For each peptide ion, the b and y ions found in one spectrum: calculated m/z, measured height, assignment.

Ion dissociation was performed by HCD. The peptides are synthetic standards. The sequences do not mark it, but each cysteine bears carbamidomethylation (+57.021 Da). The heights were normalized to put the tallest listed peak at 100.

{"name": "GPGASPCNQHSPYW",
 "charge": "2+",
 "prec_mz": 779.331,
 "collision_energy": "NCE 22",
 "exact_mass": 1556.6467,
 "MZ": [677.2856,465.2133,1188.4891,1093.4480,370.1721,283.1401,552.2453,1275.5211,1006.4160,638.2642,594.7482,368.1605,689.3042,212.1030,547.2276,750.8199,205.0972,595.7540,155.0815,702.2935,931.4057,1403.5797,627.2555,817.3628,869.3571,741.2985,1091.4364,467.2249,673.7828,1353.5641,503.7116,1346.5582],
 "int": [100,65,61,52,51,28,24,22,21,15,14,11,9,8,8,8,7,7,6,6,5,5,4,4,4,3,3,2,2,2,1,1],
 "ann": ["b13^2","y3","y9","b11","b5","b4","y4","y10","b10","y10^2","y9^2","y2","y5","b3","b11^2","y13^2","y1","b12^2","b2","y12^2","y7","y12","b7","y6","b9","b8","y8","b6","y11^2","b13","b10^2","y11"]}

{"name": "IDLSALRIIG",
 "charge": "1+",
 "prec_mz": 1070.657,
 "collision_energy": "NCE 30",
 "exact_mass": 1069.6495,
 "MZ": [842.5458,769.4567,500.2715,995.6248,458.3085,613.3555,882.5407,429.2344,729.4617],
 "int": [100,11,6,6,3,3,3,2,2],
 "ann": ["y8","b7","b5","b9","y4","b6","b8","b4","y7"]}

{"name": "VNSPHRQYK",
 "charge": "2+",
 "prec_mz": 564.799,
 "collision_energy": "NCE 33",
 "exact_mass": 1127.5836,
 "MZ": [828.4475,414.7274,915.4796,214.1186,515.2649,458.2434,301.1506,594.3358,731.3947,147.1128,982.4854,410.2146,1029.5225,310.1761,366.2010,819.4220],
 "int": [100,64,54,51,44,40,25,22,19,17,16,15,15,12,12,11],
 "ann": ["y6","y6^2","y7","b2","y8^2","y7^2","b3","y4","y5","y1","b8","b7^2","y8","y2","y5^2","b7"]}

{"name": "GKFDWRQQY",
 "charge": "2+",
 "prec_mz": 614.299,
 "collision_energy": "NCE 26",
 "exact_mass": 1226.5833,
 "MZ": [1042.4741,186.1237,780.3787,895.4057,523.7620,448.2191,333.1921,594.2994,585.7881,918.4581,790.3995,521.7407,182.0812,310.1397,634.2984,438.1983,459.7327,1046.5166],
 "int": [100,51,49,48,28,23,14,12,11,8,6,4,3,3,3,2,2,2],
 "ann": ["y7","b2","y5","y6","b8^2","b4","b3","y4","y8^2","b7","b6","y7^2","y1","y2","b5","y3","b7^2","b8"]}

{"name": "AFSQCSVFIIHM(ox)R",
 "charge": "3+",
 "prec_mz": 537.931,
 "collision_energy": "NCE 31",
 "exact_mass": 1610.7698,
 "MZ": [832.4498,572.2973,459.2133,697.3394,589.7941,219.1128,685.3814,1018.5502,509.7787,322.1544,416.7285,175.1190,1178.5809,931.5182,653.8234,286.6523,306.1448,343.1943,230.1103],
 "int": [100,95,93,91,79,71,43,33,30,28,28,26,26,21,10,9,6,6,5],
 "ann": ["y6","y4","y3","y11^2","y9^2","b2","y5","y8","y8^2","y2","y6^2","y1","y9","y7","y10^2","y4^2","b3","y5^2","y3^2"]}